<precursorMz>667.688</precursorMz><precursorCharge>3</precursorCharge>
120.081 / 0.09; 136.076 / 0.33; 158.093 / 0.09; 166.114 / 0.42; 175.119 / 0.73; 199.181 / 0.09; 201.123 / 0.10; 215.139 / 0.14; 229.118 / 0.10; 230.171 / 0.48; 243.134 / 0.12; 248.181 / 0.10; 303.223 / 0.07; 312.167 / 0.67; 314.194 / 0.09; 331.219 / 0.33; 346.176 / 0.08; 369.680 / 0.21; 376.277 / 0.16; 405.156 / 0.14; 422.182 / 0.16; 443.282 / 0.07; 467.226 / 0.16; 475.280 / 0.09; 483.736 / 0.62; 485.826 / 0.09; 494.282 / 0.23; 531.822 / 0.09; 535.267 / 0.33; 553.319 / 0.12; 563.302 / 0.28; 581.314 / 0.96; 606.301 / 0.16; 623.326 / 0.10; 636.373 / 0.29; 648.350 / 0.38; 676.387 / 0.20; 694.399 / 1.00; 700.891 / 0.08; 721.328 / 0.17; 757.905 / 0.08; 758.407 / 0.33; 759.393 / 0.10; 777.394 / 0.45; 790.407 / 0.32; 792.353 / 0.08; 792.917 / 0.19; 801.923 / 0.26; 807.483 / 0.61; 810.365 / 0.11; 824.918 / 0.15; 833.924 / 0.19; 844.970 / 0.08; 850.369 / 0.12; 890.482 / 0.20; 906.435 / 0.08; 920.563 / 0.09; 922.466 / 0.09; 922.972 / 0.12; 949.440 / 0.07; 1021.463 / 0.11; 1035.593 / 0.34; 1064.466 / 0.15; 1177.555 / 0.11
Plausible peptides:
1. [TMT6plex]-TYSLLLDVEDYERR (99%)
Monoisotopic mass: 2000.0418 Da | Matched intensity: 62% | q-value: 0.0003 | From protein: Protein PAT1 homolog 1 (PATL1, Q86TB9) | Location: 529-542 | Observed mass: 2000.042 Da | Residues whose order the peaks leave open: V8-E9, Y11-E12
Peak labels: 175.119 y1; 166.114 y2(2+); 623.326 y4; 312.167 y4(2+); 369.680 y5(2+); 483.736 y7(2+); 331.219 b1; 494.282 b2; 581.314 b3; 694.399 b4; 807.483 b5; 920.563 b6; 1035.593 b7; 158.093 y1-17; 314.194 y2-17; 606.301 y4-17; 721.328 y5-17; 850.369 y6-17; 949.440 y7-17; 1064.466 y8-17; 1177.555 y9-17; 563.302 b3-18; 676.387 b4-18; 303.223 a1; 553.319 a3; 201.123 internal SL; 229.118 internal LD; 136.076 immonium Y; 230.171 whole tag

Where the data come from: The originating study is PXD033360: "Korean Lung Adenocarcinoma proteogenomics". Biological source: Homo sapiens. Enzymatic digestion was performed using trypsin. Fragmentation by HCD; spectra measured on Q Exactive.